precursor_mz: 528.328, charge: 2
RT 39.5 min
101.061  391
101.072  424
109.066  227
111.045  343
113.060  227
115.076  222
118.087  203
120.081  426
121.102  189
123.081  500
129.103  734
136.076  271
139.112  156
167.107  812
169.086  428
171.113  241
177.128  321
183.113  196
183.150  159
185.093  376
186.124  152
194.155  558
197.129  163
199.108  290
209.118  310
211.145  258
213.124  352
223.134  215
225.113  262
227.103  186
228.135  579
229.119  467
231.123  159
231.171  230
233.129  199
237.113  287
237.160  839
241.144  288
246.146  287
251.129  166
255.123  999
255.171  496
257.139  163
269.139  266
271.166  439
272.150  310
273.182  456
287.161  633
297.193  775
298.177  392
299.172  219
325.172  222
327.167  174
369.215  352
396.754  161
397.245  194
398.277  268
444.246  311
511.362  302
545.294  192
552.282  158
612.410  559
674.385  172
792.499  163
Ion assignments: 118.087 y1 +V; 246.146 y2 +Q; 444.246 y4 +PT; 545.294 y5 +T; 171.113 b2 +LG; 398.277 b4 +KV; 511.362 b5 +L; 612.410 b6 +T; 228.135 y2-H2O; 229.119 y2-NH3; 792.499 b8-H2O; 396.754 b8-H2O²⁺; 397.245 b8-NH3²⁺; 101.072 immonium Q
Top hit: LGKVLTPTQV
P(correct): 0.99
Theoretical neutral mass: 1054.6386 Da | Intensity explained: 20% | Backbone bonds with an ion: 6 of 9 | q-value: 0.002 | Taxon: Mus musculus

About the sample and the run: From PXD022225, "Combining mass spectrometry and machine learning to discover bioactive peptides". The sample was sourced from Mus musculus. Sample conditions: material: brain; strain: C57BL/KS; genotype: Lepr db/+; health: lean control; time: age 15 weeks. These are peptides measured without any protease digest. Fragmentation used: HCD.